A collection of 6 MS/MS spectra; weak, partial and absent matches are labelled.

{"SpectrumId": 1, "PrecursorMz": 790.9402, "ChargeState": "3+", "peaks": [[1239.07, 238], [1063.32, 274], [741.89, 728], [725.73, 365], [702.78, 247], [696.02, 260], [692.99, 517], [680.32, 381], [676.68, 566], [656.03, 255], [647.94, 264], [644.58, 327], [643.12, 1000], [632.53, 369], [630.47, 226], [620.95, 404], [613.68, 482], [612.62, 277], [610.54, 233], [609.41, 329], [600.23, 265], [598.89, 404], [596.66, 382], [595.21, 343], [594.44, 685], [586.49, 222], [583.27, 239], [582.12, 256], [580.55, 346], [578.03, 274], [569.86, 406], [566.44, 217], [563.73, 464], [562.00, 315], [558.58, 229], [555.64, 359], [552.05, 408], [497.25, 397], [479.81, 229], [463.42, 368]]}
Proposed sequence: unidentified
Precursor neutral mass: 2369.799 Da

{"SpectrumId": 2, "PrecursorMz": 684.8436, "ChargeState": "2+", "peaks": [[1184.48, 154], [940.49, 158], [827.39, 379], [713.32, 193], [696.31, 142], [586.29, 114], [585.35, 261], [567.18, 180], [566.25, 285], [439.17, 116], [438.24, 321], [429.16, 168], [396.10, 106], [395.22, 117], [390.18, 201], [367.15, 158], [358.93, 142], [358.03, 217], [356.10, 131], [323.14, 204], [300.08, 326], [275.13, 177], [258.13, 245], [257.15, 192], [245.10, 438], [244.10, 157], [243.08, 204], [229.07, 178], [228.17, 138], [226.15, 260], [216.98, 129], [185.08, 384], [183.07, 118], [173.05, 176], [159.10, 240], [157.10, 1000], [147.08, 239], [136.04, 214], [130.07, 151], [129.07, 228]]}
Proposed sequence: EDPSILEKKT[Phospho]K via the M+1 peak (good, 85%); else something else (speculative, 15%)
From protein: Proliferation marker protein Ki-67 (Mki67, E9PVX6) | Precursor neutral mass: 1367.673 Da (M+1 peak) | Order taken from the database: E1-D2, P3-S4, E7-T10
Fragment matches: 129.07 = y(1)-H2O, 147.08 = y(1), 216.98 = a(2), 245.10 = b(2), 429.16 = b(4), 438.24 = y(3)-H2O, 439.17 = y(3)-H2O iso1, 566.25 = y(4)-H2O, 696.31 = y(5)-NH3, 713.32 = y(5)

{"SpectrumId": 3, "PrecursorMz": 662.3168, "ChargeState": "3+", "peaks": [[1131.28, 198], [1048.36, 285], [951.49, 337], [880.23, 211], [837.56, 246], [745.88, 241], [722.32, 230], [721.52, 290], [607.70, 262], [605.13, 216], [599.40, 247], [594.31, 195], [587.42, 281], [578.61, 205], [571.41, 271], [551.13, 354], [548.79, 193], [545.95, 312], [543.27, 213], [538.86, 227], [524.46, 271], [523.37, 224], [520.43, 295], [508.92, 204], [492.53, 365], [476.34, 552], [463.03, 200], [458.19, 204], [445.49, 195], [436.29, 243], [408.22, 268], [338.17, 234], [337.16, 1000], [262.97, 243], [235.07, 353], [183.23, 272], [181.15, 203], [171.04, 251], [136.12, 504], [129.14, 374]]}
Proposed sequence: unassigned
Precursor neutral mass: 1983.929 Da

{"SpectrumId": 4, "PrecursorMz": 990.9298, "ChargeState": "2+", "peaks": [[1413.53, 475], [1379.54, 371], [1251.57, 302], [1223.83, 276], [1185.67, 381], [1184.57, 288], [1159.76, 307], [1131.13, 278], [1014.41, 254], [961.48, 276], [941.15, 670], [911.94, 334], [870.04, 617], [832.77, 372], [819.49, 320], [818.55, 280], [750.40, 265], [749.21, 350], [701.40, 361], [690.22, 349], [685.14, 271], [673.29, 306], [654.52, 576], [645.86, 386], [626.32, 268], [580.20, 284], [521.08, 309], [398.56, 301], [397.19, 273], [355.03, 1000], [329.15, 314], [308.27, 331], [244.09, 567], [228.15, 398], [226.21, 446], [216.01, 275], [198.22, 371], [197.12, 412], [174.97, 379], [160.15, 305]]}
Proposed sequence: unassigned
Precursor neutral mass: 1979.845 Da

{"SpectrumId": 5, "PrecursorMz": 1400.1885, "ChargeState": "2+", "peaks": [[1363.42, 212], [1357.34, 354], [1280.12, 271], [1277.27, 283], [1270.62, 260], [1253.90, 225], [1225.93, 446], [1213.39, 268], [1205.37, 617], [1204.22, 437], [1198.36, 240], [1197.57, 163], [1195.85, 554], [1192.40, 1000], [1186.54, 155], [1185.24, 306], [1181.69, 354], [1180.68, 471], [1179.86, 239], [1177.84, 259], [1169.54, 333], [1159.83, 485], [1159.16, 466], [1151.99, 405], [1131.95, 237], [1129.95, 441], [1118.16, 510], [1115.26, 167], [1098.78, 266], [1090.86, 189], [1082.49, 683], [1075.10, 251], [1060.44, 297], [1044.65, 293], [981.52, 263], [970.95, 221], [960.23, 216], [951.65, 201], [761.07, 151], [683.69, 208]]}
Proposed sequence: unassigned
Precursor neutral mass: 2798.362 Da

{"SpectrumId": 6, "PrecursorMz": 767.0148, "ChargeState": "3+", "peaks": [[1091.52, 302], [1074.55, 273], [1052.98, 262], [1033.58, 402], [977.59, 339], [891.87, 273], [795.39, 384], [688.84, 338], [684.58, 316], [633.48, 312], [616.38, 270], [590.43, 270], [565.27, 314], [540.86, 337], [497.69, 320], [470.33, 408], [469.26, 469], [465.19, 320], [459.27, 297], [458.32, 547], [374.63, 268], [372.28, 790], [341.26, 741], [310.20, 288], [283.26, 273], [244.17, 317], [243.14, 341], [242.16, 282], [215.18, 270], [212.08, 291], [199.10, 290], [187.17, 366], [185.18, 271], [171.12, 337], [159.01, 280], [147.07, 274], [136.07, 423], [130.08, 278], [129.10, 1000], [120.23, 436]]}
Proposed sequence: no confident match
Precursor neutral mass: 2298.023 Da

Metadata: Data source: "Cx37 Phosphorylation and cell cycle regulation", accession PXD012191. The sample analysed here came from Mus musculus. The peptides were measured on Orbitrap Fusion Lumos. Fragments were measured at unit resolution, so match them within 0.5 m/z.